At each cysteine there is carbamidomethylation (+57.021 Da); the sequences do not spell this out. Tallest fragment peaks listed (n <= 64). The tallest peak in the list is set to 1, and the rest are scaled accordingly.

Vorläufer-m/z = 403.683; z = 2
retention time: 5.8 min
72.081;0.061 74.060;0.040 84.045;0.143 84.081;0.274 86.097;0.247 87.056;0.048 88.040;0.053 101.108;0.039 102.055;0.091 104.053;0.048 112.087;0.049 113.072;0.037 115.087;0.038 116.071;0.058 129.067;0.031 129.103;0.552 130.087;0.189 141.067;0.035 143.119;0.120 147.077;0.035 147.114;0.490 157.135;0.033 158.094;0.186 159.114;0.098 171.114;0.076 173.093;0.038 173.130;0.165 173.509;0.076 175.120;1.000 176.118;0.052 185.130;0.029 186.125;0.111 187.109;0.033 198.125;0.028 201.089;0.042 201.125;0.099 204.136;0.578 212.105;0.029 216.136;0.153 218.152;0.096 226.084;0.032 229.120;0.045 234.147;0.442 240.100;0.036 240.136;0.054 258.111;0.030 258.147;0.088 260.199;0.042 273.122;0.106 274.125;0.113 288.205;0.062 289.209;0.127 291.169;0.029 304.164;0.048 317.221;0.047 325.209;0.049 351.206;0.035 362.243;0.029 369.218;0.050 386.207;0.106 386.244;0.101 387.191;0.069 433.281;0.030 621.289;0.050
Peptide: QGSNNMR
Confidence in the match: 0.70
Neutral mass: 805.351 Da
Labelled peaks: {"175.12": "y1", "621.29": "y5", "273.12": "b3", "158.09": "a2", "84.05": "imm. Q-NH3", "87.06": "imm. N", "104.05": "imm. M", "112.09": "imm. R-NH3"}

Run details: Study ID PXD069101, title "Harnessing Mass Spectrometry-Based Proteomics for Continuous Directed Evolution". The analysed material came from Saccharomyces cerevisiae. Recorded for this sample: method: nano C18 LC, Orbitrap Fusion DDA, label-free. The protein sample was treated with trypsin for digestion. Frag. method: HCD.